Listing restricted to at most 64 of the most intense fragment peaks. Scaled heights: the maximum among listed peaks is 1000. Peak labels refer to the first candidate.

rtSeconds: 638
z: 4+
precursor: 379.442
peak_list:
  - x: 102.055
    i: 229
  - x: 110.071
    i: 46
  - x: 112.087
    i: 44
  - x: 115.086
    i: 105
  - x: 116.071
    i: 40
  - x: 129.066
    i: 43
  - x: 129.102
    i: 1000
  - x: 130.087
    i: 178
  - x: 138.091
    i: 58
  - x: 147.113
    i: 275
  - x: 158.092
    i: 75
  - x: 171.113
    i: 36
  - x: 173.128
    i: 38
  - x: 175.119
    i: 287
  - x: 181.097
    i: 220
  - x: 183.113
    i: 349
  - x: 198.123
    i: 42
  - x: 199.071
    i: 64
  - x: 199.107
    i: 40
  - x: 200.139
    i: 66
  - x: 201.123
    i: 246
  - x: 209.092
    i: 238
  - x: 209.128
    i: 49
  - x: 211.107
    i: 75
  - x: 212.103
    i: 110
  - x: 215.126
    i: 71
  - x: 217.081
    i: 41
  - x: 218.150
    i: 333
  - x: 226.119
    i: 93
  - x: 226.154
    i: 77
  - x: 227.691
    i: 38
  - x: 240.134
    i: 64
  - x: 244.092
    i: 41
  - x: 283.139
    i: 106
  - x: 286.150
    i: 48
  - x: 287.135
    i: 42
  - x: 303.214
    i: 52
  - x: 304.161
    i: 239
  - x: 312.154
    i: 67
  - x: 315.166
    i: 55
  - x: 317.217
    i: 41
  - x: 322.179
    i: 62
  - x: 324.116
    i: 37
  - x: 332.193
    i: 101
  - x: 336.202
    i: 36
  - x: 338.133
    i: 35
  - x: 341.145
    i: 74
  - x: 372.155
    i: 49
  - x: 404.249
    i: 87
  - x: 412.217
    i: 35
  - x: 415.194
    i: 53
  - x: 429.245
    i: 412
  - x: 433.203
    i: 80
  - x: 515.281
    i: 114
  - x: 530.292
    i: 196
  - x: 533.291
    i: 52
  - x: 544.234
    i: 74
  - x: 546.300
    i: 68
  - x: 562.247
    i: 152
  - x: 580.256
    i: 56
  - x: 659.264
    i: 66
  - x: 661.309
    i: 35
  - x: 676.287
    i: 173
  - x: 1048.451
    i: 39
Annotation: 102.055 imm. E | 112.087 imm. R-17 | 158.092 y1-17 | 175.119 y1 | 286.150 y2-18 | 287.135 y2-17 | 304.161 y2 | 415.194 y3-18 | 433.203 y3 | 544.234 y4-18 | 562.247 y4 | 659.264 y5-17 | 676.287 y5 | 1048.451 y8
Top hit: LKPQDEKNEEER, probability 0.99
PTMs: none
Molecular formula: C62H103N19O25
Monoisotopic mass: 1513.7372 Da
Bond coverage: 6 of 11
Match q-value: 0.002
Source protein: 26S proteasome regulatory subunit 4 (Rpt2, P48601)
Measured neutral mass: 1513.739 Da
Stretches of unproven order: L1-Q4, D5-K7

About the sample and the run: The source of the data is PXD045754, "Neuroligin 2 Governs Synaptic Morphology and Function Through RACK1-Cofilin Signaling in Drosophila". Sample organism: Drosophila melanogaster. Conditions of this sample: extract: affinity pull-down. Protease used: trypsin. Instrument: Q Exactive (fragmentation by HCD).